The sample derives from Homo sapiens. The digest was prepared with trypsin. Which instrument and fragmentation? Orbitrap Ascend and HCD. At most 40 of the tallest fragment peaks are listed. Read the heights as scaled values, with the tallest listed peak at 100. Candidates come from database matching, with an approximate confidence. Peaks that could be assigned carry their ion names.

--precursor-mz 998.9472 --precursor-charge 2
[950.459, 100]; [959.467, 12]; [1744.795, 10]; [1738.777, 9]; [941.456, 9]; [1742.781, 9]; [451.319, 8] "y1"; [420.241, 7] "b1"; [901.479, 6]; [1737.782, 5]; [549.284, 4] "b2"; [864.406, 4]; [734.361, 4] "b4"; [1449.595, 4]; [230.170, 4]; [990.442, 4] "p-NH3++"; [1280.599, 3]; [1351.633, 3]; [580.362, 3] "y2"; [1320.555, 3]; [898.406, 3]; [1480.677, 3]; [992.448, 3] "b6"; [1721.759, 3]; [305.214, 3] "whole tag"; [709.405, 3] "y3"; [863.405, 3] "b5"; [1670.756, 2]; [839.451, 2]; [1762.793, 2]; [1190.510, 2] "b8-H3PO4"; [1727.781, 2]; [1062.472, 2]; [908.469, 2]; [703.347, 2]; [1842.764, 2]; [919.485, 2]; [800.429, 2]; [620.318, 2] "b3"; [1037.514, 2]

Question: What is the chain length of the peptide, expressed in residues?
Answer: 11 amino acid residues.

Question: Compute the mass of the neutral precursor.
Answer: With 1.00728 as the proton mass, (m/z − 1.00728) × 2 = 1995.880 Da.

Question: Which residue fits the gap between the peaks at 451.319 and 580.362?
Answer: Spacing 129.043 -> glutamate (E), residue mass 129.043.

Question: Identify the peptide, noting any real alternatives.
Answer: [TMTpro]-DEANEES[Phospho]EEEK[TMTpro] [99%]